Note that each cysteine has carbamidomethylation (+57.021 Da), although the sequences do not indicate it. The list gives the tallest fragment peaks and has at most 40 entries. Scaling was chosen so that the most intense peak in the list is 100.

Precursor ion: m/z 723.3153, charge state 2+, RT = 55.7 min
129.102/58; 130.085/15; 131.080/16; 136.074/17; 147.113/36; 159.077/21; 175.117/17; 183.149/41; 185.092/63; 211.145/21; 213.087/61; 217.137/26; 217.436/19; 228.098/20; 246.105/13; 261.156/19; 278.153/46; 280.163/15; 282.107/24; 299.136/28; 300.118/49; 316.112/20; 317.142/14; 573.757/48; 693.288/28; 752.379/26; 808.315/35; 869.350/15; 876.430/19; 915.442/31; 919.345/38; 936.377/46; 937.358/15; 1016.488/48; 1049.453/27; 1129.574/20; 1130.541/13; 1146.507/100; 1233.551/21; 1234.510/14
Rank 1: DPSPIQDGNEDMK - 99%
Modifications: none
Theoretical neutral mass: 1444.6140 Da
Mass error: +1.4 ppm
Bonds covered: 8 of 12
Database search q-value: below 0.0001
Taxon: Homo sapiens
Interpreted peaks:
ion	m/z
y1 +K	147.113
y2 +M	278.153
y6	693.288
y7 +D	808.315
y8 +Q	936.377
y9 +I	1049.453
y10 +P	1146.507
y10(2+)	573.757
y11 +S	1233.551
b2 +DP	213.087
b3 +S	300.118
y1-H2O	129.102
y1-NH3	130.085
y8-NH3	919.345
b3-H2O	282.107
a2	185.092
int(PI-CO)	183.149
int(PI)	211.145

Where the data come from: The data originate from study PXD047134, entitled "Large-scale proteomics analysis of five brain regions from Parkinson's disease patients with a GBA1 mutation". In terms of species, the sample is from Homo sapiens. Conditions of this sample: material: brain tissue; clinical group: idiopathic Parkinson's disease. Cleavage enzyme: trypsin. The measurements used Q Exactive HF as the mass spectrometer and HCD for fragmentation.